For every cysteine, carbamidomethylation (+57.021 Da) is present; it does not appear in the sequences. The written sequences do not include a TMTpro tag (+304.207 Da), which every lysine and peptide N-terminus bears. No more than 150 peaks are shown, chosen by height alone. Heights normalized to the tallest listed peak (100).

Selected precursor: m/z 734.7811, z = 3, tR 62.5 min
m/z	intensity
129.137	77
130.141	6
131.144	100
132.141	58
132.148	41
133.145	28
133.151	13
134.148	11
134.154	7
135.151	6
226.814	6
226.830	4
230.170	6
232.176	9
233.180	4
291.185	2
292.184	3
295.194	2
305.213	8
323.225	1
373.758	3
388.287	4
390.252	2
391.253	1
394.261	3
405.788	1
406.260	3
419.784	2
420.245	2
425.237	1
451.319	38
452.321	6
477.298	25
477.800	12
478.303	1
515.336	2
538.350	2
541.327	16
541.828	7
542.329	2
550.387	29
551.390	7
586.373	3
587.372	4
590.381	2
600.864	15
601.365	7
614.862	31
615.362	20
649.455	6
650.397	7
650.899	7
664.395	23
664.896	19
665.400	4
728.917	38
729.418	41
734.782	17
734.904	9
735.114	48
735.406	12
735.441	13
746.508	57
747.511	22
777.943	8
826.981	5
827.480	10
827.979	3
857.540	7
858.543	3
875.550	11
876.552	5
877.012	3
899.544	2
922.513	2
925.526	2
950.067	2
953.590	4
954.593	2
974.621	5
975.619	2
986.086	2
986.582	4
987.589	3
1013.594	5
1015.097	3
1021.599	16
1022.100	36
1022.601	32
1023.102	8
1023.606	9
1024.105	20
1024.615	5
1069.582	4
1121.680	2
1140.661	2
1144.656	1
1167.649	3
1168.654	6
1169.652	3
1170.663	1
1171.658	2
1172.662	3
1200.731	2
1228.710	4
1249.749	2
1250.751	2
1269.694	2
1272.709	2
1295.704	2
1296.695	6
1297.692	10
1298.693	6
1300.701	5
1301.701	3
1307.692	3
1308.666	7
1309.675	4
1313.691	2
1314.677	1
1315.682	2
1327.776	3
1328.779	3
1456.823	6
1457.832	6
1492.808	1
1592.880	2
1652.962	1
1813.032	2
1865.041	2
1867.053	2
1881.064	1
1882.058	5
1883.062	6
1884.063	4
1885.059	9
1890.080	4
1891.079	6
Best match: TKDQFVQ[+0.9840]PVVK [99%]
Molecular formula: C83[13C]21H171N17[15N]6O27 | Monoisotopic mass: 2201.3241 Da | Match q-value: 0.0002 | Residues whose order the peaks leave open: none
Labelled peaks: reporter ion 129.137, reporter ion 130.141, reporter ion 131.144, reporter ion 132.141, reporter ion 132.148, reporter ion 133.145, reporter ion 133.151, reporter ion 134.148, reporter ion 134.154, reporter ion 135.151, tag ion 305.213, y4 2+ 373.758, b1 406.260, b2 2+ 419.784, VQ[+0.9840]PV internal 425.237, y1 451.319, y1 M+1 452.321, b3 2+ 477.298, b3 2+ M+1 477.800, b3 2+ M+2 478.303, b4 2+ 541.327, b4 2+ M+1 541.828, b4 2+ M+2 542.329, y2 550.387, y2 M+1 551.390, b5 2+ 614.862, b5 2+ M+1 615.362, y3 649.455, b6 2+ 664.395, b6 2+ M+1 664.896, b6 2+ M+2 665.400, b7 2+ 728.917, b7 2+ M+1 729.418, parent 3+ 734.782, y4 746.508, y4 M+1 747.511, b9 2+ 826.981, b9 2+ M+1 827.480, b9 2+ M+2 827.979, y5 875.550, y5 M+1 876.552, b3 953.590, b3 M+1 954.593, y6 974.621, y6 M+1 975.619, y7 1121.680, b5 1228.710, y8 1249.749, y8 M+1 1250.751, b6 1327.776, b6 M+1 1328.779, b7 1456.823, b7 M+1 1457.832

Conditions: Proteins were proteolysed with trypsin. The mass spectrometer used for acquisition was Orbitrap Fusion Lumos.